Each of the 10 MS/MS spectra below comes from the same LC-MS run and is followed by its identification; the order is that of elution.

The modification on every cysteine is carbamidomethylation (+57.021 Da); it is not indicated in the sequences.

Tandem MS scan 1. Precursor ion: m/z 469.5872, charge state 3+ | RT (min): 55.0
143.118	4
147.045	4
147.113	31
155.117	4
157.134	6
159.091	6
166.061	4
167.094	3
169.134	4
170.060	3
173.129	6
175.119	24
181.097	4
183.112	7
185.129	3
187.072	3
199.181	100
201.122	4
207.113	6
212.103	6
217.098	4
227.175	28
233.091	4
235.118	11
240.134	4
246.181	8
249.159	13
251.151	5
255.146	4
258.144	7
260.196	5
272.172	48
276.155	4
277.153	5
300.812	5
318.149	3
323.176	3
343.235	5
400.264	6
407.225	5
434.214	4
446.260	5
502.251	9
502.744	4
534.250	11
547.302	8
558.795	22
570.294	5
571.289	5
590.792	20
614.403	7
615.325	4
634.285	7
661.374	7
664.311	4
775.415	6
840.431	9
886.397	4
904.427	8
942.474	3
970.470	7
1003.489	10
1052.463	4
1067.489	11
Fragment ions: {"y1": 147.113, "a2": 199.181, "b2": 227.175, "y2-18": 258.144, "y2": 276.155, "internal YNR": 434.214, "y8-64^2": 502.251, "y8^2": 534.250, "internal IYNR": 547.302, "y9-64^2": 558.795, "y9^2": 590.792, "y5": 634.285, "y7-64": 840.431, "y7": 904.427, "y8-64": 1003.489, "y8": 1067.489}
Candidates, best first:
  LLIYNRPNM[Oxidation]EK 0.99
Intensity explained: 49%; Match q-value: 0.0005

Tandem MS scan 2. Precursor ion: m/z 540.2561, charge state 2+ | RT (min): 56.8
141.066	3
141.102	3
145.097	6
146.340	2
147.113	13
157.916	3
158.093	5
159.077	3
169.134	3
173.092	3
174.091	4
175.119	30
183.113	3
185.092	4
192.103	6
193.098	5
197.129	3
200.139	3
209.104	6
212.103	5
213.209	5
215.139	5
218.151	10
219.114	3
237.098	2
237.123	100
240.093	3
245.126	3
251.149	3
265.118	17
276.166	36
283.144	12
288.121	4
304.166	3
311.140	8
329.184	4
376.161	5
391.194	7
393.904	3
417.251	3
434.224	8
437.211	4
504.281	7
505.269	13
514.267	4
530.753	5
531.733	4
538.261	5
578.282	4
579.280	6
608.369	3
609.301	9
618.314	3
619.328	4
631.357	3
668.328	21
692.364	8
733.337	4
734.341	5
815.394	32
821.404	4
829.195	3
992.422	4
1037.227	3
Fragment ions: {"internal AS-18": 141.066, "y1": 147.113, "internal AS": 159.077, "y2-18": 200.139, "y4-17^2": 209.104, "y2": 218.151, "a2": 237.123, "b2": 265.118, "internal YF-28": 283.144, "internal ASE": 288.121, "internal YF": 311.140, "y3-18": 329.184, "y4": 434.224, "y6": 668.328, "y7": 815.394}
Candidates, best first:
  TYFYASEAK 0.99
Intensity explained: 48%; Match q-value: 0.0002

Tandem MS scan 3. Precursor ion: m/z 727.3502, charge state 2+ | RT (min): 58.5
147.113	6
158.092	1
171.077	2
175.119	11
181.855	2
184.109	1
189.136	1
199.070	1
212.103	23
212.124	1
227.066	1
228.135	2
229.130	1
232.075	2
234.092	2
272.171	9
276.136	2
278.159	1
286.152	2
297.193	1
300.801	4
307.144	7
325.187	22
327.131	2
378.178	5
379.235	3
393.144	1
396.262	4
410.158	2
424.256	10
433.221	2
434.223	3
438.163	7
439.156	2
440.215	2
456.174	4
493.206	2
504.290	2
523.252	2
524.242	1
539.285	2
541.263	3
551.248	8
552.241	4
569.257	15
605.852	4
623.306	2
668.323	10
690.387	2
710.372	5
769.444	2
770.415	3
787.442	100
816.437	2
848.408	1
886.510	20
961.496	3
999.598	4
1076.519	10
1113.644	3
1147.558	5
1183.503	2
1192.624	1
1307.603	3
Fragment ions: {"y1": 147.113, "a2": 234.092, "y2": 307.144, "y3": 378.178, "y4": 493.206, "y7": 816.437, "b7": 848.408, "b8": 961.496, "b9": 1076.519, "b10": 1147.558, "y10": 1192.624, "b11": 1307.603}
Candidates, best first:
  CTGYRPIIDACK 0.90
Intensity explained: 13%; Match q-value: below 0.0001

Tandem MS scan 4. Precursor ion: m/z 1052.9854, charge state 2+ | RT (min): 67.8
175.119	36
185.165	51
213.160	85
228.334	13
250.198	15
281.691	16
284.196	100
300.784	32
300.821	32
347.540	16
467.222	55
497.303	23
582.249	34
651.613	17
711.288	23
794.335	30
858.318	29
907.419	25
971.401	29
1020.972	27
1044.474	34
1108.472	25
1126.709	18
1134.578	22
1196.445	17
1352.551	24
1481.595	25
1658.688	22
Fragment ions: {"y1": 175.119, "a2": 185.165, "b2": 213.160, "b3": 284.196, "y3": 467.222, "b5": 497.303, "y4": 582.249, "y5": 711.288, "y6": 858.318, "y7": 971.401, "parent-17^2": 1044.474, "y8": 1108.472, "y13-64": 1658.688}
Candidates, best first:
  VLAVNQENEHLM[Oxidation]EDYER 0.99
Intensity explained: 62%; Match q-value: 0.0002

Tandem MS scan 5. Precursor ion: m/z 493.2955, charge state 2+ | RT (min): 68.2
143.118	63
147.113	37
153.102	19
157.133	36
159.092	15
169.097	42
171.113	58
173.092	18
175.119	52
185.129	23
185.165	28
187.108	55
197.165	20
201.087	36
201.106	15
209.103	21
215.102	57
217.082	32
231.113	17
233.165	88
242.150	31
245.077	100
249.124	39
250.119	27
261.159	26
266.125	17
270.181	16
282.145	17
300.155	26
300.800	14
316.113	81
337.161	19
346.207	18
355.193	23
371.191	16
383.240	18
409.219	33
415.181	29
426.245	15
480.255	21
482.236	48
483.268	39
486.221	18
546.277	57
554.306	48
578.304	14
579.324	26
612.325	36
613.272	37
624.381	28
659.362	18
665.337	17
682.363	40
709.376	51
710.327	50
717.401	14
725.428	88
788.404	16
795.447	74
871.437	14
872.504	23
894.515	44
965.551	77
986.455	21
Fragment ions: {"y1": 147.113, "a2": 233.165, "b2": 261.159, "y3": 383.240, "y6": 624.381, "y7": 725.428, "y8": 872.504}
Candidates, best first:
  LFTGLAHVK 0.90
Intensity explained: 14%; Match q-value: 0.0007

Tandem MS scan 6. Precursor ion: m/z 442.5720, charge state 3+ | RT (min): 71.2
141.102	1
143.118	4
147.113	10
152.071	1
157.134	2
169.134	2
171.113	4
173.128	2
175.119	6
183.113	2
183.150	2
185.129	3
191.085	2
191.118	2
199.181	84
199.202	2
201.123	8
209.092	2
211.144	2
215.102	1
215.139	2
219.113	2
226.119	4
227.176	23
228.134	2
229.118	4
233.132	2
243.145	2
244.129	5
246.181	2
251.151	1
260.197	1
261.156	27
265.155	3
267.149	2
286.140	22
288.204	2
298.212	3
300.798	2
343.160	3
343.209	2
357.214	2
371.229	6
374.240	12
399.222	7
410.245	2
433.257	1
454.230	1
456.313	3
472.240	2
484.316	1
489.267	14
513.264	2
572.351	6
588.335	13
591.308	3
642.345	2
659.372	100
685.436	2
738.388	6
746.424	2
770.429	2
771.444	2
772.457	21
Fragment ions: {"y1": 175.119, "a2": 191.085, "b3-64": 226.119, "y2": 288.204, "y5": 572.351, "y6": 685.436}
Candidates, best first:
  M[Oxidation]AAVDHINAVLR 0.90
Intensity explained: 5%; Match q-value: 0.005

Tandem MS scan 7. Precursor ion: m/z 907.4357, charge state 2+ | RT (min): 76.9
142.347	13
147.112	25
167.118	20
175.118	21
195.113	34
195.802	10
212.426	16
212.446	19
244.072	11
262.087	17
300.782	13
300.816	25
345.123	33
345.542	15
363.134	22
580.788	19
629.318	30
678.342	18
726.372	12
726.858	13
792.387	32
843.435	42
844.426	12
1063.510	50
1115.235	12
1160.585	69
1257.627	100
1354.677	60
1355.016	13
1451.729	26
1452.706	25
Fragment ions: {"y1": 147.112, "internal PP-28": 167.118, "internal PP": 195.113, "b2-18": 244.072, "b2": 262.087, "b3-18": 345.123, "b3": 363.134, "y10^2": 580.788, "y11^2": 629.318, "y13^2": 726.372, "y9": 1063.510, "y10": 1160.585, "y11": 1257.627, "y12": 1354.677, "y13": 1451.729}
Candidates, best first:
  CTTPPPPPGPTYQCLK 0.90
Intensity explained: 64%; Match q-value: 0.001

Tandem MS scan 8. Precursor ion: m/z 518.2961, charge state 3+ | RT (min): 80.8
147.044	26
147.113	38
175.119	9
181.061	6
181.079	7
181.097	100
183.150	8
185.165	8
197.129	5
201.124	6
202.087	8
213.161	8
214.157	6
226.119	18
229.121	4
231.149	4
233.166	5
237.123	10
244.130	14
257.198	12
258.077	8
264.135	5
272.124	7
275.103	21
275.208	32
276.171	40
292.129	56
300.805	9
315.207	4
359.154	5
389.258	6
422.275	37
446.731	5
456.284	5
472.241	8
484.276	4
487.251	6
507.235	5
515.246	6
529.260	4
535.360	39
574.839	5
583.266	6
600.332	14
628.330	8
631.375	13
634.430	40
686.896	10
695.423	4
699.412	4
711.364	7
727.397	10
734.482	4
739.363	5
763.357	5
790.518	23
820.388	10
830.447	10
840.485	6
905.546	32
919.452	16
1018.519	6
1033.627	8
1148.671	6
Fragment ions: {"y1": 147.113, "internal VL-28": 185.165, "internal VL": 213.161, "internal DK": 244.130, "y2-18": 257.198, "a2": 264.135, "internal DGV": 272.124, "b2-17": 275.103, "y2": 275.208, "internal FK": 276.171, "b2": 292.129, "internal DKD": 359.154, "internal LFK": 389.258, "y3": 422.275, "internal LDKD": 472.241, "y4": 535.360, "y10^2": 574.839, "y11^2": 631.375, "y5": 634.430, "y12-17^2": 686.896, "b6": 763.357, "y7": 790.518, "b7": 820.388, "y8": 905.546, "b8": 919.452, "b9": 1018.519, "y9": 1033.627, "y10": 1148.671}
Candidates, best first:
  YQLDKDGVVLFKK 0.99
Intensity explained: 59%; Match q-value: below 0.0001

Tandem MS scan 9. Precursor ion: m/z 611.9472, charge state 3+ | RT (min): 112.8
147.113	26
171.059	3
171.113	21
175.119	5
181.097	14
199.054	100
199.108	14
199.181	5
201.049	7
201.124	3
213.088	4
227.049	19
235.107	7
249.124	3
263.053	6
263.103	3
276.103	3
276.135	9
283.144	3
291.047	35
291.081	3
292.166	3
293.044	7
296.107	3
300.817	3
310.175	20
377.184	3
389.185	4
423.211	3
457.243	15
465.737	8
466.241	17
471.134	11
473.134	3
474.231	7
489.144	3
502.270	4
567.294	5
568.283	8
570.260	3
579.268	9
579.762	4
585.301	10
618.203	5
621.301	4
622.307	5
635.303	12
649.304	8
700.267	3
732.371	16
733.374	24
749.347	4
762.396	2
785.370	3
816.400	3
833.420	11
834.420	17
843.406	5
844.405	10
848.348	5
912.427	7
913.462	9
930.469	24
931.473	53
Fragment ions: {"y1": 147.113, "b2": 276.103, "b3": 389.185, "b4": 502.270, "y5": 635.303, "b5": 649.304, "y6": 749.347, "b6": 762.396}
Candidates, best first:
  M[Oxidation]QLIM[Oxidation]LCYNPDFEK 0.90
Intensity explained: 10%; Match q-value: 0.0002

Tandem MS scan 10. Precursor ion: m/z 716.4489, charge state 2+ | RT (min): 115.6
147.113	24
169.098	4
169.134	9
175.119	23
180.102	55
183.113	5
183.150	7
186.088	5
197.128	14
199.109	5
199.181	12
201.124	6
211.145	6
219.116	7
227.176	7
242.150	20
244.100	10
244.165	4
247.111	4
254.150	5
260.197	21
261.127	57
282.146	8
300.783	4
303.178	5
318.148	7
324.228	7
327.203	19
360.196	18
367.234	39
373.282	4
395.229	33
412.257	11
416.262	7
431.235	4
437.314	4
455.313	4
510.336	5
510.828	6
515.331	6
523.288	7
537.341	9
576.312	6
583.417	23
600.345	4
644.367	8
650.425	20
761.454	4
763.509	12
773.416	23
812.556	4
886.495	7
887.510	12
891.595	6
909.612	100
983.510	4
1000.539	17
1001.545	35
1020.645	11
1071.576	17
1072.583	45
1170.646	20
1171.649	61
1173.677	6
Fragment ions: {"y1": 147.113, "a3": 254.150, "y2": 260.197, "b3": 282.146, "internal PII": 324.228, "internal PTK": 327.203, "a4": 367.234, "y3": 373.282, "b4": 395.229, "internal GLLQ": 412.257, "internal PIIL": 437.314, "y8^2": 455.313, "y9-18^2": 510.336, "y9-17^2": 510.828, "b5": 523.288, "internal PTKPI": 537.341, "y5": 583.417, "internal PTKPII": 650.425, "y7": 812.556, "y8-18": 891.595, "y8": 909.612, "y9-17": 1020.645}
Candidates, best first:
  [Gln->pyro-Glu]-QGLLQPTKPIILK 0.99
Intensity explained: 39%; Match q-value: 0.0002

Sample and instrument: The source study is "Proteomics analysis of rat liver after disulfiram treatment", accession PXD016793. The analysed material came from Rattus norvegicus. Conditions of this sample: strain: Sprague-Dawley; material: liver; treatment: disulfiram; dose: 100 mg/kg body weight; medium: standard diet; time: 12 weeks. The protease used was trypsin. MS2 spectra: HCD, acquired on Q Exactive.